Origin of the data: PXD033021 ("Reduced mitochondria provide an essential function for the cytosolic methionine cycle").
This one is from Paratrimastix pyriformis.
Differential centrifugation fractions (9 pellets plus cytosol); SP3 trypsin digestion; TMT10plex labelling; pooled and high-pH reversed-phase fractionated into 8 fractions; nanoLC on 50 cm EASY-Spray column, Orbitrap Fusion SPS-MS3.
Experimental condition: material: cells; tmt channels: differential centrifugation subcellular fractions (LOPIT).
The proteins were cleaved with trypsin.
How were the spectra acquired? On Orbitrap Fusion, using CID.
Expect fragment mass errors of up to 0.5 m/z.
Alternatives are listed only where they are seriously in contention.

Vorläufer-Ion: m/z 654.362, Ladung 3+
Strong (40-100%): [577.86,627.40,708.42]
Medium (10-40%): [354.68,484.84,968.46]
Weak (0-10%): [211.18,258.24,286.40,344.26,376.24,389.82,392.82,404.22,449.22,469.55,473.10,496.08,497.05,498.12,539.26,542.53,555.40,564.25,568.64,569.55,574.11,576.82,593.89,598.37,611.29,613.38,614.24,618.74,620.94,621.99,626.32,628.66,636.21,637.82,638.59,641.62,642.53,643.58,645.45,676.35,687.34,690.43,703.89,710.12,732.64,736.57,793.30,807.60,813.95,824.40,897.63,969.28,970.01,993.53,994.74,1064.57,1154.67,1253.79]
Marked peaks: y5 2+ at 354.68, b5 2+ at 392.82, y6 2+ at 404.22, b7 2+ at 484.84, y3 at 498.12, b8 2+ at 577.86, b9 2+ at 627.40, y10 2+ at 637.82, b4 at 687.34, y5 at 708.42, y6 at 807.60, b6 at 897.63, b7 at 968.46, b7 M+1 at 969.28, y7 at 993.53, b8 at 1154.67, b9 at 1253.79
Candidate sequences:
* [TMT6plex]-LC[Carbamidomethyl]ALPLAWVPLYC[Carbamidomethyl]R (99%)
Modifications: a TMT 6/10/11-plex tag on the N-terminus, carbamidomethylation on C2 and carbamidomethylation on C13
Molecular formula: C89[13C]4H146N21[15N]O20S2
Bond coverage: 7 of 13
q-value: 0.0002